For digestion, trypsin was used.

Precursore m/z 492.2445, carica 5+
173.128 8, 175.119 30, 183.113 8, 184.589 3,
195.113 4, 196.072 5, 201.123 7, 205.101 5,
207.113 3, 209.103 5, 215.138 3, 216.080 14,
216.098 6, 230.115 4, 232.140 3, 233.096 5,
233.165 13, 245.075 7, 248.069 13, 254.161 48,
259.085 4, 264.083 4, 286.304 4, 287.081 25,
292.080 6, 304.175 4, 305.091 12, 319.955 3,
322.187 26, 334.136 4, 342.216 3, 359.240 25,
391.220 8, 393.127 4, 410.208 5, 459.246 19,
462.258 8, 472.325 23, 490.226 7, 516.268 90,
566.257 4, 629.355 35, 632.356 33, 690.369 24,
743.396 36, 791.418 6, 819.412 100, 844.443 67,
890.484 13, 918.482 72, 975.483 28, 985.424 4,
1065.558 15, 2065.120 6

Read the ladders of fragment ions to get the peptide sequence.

Neutral mass 2456.186 Da (precursor m/z 492.2445, 5+).

y ladder (C-terminus first), start = water + proton (19.018):
y1 175.119: +156.101 = R
y2 322.187: +147.068 = F
y3 459.246: +137.059 = H
y4 516.268: +57.022 = G
y5 629.355: +113.087 = L/I
y6 743.396: +114.041 = N
y7 844.443: +101.047 = T
y8 975.483: +131.040 = M
The last y ion falls 1481.71 short of MH+, which corresponds to a stretch that the mass alone does not identify

b ladder from the N-terminus, baseline proton = 1.007:
b2 254.161: +253.154 = possibly P + R (order not shown)
b3 391.220: +137.059 = H
b4 462.258: +71.038 = A
b6 690.369: +228.111 = possibly D + L/I, or E + V, or M + P (order not shown)
b7 819.412: +129.043 = E
b8 918.482: +99.070 = V
b9 1065.558: +147.076 = F

Across the two ladders, b 1065.558 to the complement of y 975.483: 417.16 = a stretch that the mass alone does not identify

Result: (253.154 Da)HA(228.111 Da)EVF(417.16 Da)MTNLGHFR, incomplete where a mass is shown. Any L could be I.

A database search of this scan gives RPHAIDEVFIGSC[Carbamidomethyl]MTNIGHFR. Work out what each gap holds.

RP accounts for the 253.154 gap (calc. 253.154).
ID accounts for the 228.111 gap (calc. 228.111).
IGSC[Carbamidomethyl] accounts for the 417.16 gap (calc. 417.168).
Calculated mass 2456.184 Da; observed 2456.186 Da.

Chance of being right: 0.99
Peak annotations: 175.119 = y1 | 322.187 = y2 | 459.246 = y3 | 516.268 = y4 | 629.355 = y5 | 743.396 = y6 | 844.443 = y7 | 975.483 = y8 | 254.161 = b2 | 391.220 = b3 | 462.258 = b4 | 690.369 = b6 | 819.412 = b7 | 410.208 = b7^2+ | 918.482 = b8 | 1065.558 = b9 | 304.175 = y2-18 | 791.418 = a7 | 890.484 = a8 | 205.101 = internal MT-28 | 209.103 = internal HA | 216.098 = internal TN | 233.096 = internal MT | 245.075 = internal DE | 248.069 = internal SC[Carbamidomethyl] | 264.083 = internal C[Carbamidomethyl]M-28 | 287.081 = internal GSC[Carbamidomethyl]-18 | 292.080 = internal C[Carbamidomethyl]M | 305.091 = internal GSC[Carbamidomethyl] | 393.127 = internal C[Carbamidomethyl]MT